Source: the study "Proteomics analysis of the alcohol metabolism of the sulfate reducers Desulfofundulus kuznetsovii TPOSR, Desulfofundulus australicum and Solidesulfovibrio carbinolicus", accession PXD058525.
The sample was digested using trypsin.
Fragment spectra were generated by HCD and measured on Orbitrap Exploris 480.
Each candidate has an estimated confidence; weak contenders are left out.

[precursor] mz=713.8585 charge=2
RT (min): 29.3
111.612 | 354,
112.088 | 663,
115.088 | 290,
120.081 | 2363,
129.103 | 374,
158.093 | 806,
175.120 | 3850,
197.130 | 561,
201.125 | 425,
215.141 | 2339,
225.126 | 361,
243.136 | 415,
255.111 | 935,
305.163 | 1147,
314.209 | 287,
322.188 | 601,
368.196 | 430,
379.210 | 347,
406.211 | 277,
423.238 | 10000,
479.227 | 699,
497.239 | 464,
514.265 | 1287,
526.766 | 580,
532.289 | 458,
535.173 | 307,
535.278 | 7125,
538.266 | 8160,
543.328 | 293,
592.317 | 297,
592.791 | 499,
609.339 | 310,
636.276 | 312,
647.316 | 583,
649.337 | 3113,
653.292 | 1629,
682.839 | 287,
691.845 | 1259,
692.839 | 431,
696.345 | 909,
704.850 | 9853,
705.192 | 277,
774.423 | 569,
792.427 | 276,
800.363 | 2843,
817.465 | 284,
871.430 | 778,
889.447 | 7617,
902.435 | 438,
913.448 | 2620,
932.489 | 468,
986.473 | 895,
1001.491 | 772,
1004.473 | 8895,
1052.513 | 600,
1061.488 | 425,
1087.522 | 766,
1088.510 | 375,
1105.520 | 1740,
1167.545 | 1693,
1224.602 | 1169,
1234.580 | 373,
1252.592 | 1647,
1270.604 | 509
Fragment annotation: y1 = 175.120, y2 = 322.188, y3 = 423.238, y4 = 538.266, y5 = 653.292, y6 = 800.363, y7 = 913.448, y8^2+ = 535.278, y9^2+ = 592.791, y10^2+ = 649.337, b2 = 243.136, b4 = 514.265, b6 = 774.423, b7 = 889.447, b8 = 1004.473, b9 = 1105.520, b10 = 1252.592, y1-17 = 158.093, y2-17 = 305.163, y3-17 = 406.211, y8-17 = 1052.513, y8-17^2+ = 526.766, y9-17 = 1167.545, b2-18 = 225.126, b4-17 = 497.239, b5-18 = 609.339, b7-18 = 871.430, b10-18 = 1234.580, a2 = 215.141, a10 = 1224.602, prec-18^2+ = 704.850, DRLF internal = 532.289, immonium R-17 = 112.088, immonium F = 120.081
Possible peptides:
1) EIDRLFDDTFR [very strong]
Modifications: none; Protein match: Hsp20/alpha crystallin family protein (C3Y92_06030, A0A4V0YQM5); Position in protein: 50-60; Observed mass: 1425.702 Da; Residues the ladder does not order: none